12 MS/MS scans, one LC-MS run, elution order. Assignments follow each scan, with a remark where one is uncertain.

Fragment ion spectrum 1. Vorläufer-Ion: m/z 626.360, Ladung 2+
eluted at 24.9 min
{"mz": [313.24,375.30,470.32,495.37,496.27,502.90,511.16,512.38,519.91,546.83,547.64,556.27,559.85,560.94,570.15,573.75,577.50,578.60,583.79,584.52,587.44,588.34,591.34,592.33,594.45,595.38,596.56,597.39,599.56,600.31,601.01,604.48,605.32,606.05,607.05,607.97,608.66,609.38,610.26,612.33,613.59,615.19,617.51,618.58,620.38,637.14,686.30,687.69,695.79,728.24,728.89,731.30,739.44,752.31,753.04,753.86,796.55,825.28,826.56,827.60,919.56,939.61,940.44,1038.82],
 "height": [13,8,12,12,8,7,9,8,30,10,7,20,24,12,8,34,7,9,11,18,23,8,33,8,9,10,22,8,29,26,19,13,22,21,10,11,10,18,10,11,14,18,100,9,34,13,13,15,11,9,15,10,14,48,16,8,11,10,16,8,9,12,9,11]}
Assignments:
| m/z | ion |
|---|---|
| 470.32 | y4 |
| 739.44 | y7 +LGV |
| 826.56 | y8 +S |
| 939.61 | y9 +L |
| 1038.82 | y10 +V |
| 519.91 | y10++ |
| 313.24 | b3 +NVV |
| 919.56 | b9 |
| 495.37 | b5-H2O |
| 609.38 | b6-NH3 or y6-NH3 |
| 617.51 | parent-H2O++ |
| 827.60 | y8 isotope |
| 940.44 | y9 isotope |
Top hit: NVVLSLGVHTGR
Chance of being right: 85%

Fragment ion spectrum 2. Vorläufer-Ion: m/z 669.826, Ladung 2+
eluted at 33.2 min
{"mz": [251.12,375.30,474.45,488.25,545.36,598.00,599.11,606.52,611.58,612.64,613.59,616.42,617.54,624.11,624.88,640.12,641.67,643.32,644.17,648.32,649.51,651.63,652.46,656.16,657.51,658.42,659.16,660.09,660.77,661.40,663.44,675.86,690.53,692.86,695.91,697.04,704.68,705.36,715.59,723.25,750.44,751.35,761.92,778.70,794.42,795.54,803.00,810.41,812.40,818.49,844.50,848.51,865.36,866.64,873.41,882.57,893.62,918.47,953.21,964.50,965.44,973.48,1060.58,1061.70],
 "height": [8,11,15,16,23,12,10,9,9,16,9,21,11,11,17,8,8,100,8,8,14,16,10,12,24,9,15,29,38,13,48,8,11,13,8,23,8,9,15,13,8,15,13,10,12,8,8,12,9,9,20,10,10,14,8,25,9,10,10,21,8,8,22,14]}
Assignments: none made
Top hit: unknown

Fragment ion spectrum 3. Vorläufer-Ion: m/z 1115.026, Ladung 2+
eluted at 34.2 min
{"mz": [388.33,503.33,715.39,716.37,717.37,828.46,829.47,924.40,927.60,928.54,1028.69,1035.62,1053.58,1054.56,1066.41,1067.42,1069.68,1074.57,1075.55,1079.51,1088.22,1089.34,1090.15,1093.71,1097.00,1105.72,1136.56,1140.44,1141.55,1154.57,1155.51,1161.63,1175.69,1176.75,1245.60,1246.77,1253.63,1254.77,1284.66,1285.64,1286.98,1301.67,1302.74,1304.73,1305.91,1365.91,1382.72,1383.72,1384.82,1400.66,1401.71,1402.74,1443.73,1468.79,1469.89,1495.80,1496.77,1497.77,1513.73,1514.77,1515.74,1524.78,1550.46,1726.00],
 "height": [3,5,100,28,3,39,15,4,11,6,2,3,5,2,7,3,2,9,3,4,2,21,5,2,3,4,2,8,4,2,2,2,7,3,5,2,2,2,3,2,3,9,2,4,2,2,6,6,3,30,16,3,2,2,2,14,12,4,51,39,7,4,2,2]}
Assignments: none made
Top hit: no confident match

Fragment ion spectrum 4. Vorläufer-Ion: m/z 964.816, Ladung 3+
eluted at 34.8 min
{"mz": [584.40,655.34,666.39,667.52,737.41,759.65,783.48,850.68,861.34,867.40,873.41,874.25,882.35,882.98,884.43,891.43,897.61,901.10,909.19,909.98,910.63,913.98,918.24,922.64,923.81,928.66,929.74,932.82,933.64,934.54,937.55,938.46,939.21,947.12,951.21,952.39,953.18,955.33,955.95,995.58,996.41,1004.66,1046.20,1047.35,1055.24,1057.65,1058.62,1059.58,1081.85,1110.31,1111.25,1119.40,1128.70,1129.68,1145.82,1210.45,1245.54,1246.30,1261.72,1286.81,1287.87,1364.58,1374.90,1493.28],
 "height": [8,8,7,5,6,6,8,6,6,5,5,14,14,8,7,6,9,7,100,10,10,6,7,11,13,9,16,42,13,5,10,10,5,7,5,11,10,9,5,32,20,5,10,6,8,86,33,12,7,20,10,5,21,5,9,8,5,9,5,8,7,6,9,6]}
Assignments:
| m/z | ion |
|---|---|
| 1057.65 | y9 |
| 1128.70 | y10 +A |
| 1286.81 | y12 +GT |
| 1004.66 | y18++ |
| 1055.24 | y19++ +T |
| 1119.40 | y21++ +GA |
| 584.40 | b6 |
| 655.34 | b7 +A |
| 783.48 | b9 +GA |
| 884.43 | b10 +T |
| 1374.90 | b14 |
| 882.35 | b18++ |
| 918.24 | b19++ +A |
| 995.58 | y18-H2O++ |
| 1046.20 | y19-H2O++ |
| 1110.31 | y21-H2O++ |
| 1145.82 | y22-H2O++ |
| 867.40 | b10-NH3 |
| 909.19 | b19-H2O++ |
| 1058.62 | y9 isotope |
| 1129.68 | y10 isotope |
| 1287.87 | y12 isotope |
Top hit: AIAQAEAGATYIDVC(+57.02)AGTAPEIELESLK picked at isotope +1
Chance of being right: 90%

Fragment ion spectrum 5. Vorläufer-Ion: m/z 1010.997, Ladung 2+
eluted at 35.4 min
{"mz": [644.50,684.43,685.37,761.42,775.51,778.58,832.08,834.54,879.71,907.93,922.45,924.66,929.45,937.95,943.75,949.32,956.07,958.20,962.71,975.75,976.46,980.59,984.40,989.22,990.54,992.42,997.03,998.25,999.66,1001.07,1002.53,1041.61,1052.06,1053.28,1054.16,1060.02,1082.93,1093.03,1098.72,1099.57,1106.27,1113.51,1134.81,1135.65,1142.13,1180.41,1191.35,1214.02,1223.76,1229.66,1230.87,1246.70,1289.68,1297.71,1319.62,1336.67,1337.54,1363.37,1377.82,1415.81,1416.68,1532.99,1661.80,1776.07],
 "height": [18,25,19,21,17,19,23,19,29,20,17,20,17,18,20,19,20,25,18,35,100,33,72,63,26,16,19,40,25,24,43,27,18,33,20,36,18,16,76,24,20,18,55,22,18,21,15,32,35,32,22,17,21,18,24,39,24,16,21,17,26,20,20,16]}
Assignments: none made
Top hit: none found

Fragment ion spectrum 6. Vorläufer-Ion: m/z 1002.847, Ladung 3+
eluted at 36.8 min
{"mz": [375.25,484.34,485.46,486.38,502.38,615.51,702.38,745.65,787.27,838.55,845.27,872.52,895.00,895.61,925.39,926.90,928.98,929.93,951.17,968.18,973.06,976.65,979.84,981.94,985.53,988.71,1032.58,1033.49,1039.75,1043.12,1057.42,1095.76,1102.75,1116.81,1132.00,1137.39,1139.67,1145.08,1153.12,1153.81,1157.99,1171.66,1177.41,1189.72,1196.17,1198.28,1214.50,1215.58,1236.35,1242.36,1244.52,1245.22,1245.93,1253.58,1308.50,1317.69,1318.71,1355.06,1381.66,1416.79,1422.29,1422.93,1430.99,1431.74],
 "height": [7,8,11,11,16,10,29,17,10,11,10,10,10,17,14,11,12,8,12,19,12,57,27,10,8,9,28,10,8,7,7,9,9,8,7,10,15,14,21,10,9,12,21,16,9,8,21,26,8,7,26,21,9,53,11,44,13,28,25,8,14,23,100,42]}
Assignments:
| m/z | ion |
|---|---|
| 502.38 | y4 |
| 615.51 | y5 +I |
| 702.38 | y6 +S |
| 1032.58 | y9 +SNE |
| 838.55 | y15++ |
| 1189.72 | b13 |
| 787.27 | b18++ |
| 895.00 | b20++ +DT |
| 1153.12 | b24++ |
| 1253.58 | b26++ +SI |
| 1381.66 | b28++ +QQ |
| 1430.99 | b29++ +V |
| 484.34 | y4-H2O |
| 1171.66 | b13-H2O |
| 1033.49 | y9 isotope |
Top hit: SAAGAHLSPIGNIAAAVADTWSNESIQQVK
Chance of being right: 55%
Not ruled out: TAAGAHLSPVGNIAAAVADTWSNESIQQVK - 35%
Another sequence also explains some of the peaks.

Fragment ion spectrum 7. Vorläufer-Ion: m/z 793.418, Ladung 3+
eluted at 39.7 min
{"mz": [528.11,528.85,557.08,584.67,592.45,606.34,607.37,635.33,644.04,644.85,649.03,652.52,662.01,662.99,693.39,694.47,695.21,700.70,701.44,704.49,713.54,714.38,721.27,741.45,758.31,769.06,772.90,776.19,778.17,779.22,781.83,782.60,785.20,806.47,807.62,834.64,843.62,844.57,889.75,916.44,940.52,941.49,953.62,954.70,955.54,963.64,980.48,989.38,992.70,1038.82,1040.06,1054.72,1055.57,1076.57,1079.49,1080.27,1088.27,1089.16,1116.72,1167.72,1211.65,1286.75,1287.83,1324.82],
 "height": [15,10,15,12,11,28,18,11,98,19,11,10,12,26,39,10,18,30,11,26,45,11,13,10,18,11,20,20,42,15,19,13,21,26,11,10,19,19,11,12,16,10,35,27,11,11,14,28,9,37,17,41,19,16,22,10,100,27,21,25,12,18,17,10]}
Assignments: none made
Top hit: unknown

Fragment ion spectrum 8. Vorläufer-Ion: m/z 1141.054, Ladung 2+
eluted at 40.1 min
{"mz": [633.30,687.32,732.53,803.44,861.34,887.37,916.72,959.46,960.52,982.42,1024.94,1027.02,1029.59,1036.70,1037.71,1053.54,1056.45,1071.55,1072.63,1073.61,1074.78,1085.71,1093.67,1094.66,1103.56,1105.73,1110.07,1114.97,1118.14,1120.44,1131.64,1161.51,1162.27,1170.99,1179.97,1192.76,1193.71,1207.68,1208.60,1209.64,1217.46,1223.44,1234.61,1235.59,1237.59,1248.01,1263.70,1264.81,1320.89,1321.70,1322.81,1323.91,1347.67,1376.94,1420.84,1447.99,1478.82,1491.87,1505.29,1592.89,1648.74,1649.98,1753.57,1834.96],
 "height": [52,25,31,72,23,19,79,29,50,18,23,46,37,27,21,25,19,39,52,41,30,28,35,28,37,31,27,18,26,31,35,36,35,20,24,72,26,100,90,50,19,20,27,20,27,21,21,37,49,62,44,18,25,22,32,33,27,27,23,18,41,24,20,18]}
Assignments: none made
Top hit: unidentified

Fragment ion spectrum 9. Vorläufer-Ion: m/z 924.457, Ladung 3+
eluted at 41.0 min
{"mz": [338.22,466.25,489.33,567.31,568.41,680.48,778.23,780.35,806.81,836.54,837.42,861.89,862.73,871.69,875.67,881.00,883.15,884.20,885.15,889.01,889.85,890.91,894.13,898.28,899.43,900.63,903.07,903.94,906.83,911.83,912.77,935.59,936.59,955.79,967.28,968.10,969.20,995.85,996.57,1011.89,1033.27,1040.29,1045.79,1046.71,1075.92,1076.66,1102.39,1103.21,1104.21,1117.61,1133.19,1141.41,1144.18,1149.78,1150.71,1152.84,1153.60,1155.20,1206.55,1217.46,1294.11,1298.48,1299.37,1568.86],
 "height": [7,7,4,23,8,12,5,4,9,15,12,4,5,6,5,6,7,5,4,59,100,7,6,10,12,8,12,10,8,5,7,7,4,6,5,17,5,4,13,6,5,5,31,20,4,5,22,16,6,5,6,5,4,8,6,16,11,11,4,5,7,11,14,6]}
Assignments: none made
Top hit: unknown

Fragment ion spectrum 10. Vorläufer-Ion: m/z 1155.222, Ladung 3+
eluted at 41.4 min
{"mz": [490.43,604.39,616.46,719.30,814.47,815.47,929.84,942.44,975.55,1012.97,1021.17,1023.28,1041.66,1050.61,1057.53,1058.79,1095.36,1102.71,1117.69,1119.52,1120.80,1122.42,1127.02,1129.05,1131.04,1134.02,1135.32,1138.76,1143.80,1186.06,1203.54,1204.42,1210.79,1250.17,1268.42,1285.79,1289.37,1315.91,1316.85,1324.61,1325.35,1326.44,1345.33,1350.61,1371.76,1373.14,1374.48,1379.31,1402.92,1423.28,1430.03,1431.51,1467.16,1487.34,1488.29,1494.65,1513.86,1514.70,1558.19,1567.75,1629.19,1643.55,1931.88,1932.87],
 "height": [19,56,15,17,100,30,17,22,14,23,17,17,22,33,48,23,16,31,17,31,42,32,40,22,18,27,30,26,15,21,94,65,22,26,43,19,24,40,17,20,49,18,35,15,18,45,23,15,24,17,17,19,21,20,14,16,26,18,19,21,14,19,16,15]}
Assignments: none made
Top hit: no reliable match

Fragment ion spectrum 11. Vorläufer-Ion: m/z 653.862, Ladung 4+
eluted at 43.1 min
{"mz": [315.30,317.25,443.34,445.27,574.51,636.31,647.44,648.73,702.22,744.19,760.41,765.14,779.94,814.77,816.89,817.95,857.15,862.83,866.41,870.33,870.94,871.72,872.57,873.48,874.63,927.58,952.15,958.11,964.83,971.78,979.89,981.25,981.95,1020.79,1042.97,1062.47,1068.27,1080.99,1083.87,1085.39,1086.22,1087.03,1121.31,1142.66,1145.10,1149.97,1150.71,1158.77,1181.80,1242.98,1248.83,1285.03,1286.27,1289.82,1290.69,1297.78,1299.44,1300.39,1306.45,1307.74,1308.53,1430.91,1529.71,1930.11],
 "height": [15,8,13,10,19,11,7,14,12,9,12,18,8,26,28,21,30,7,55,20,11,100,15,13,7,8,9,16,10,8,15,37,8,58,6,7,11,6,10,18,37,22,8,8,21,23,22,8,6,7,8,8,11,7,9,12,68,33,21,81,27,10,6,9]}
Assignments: none made
Top hit: not identified

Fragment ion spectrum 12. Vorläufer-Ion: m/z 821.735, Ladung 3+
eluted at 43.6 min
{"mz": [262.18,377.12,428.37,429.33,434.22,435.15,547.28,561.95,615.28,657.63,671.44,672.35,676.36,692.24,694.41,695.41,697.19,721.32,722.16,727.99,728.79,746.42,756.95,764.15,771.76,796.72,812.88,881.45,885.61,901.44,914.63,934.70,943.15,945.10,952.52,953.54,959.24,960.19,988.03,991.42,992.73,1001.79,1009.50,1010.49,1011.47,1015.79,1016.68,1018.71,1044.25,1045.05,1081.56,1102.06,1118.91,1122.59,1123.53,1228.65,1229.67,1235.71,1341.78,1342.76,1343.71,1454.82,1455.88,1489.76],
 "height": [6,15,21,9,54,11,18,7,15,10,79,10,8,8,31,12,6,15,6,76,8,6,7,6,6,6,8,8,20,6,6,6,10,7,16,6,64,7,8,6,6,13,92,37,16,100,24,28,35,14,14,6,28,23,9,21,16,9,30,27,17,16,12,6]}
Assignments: none made
Top hit: no peptide assigned

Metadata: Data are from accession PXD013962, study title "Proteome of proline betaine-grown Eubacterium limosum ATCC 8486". Sample source (organism): Eubacterium limosum. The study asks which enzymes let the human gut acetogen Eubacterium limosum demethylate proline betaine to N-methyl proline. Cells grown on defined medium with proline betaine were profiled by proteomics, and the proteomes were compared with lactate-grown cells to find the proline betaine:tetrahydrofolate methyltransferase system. Experimental condition: strain: ATCC 8486; material: cells; medium: defined medium with 50 mM proline betaine; treatment: growth substrate proline betaine. The digest was prepared with trypsin. Which instrument? Orbitrap Fusion. Fragment tolerance: 0.5 m/z.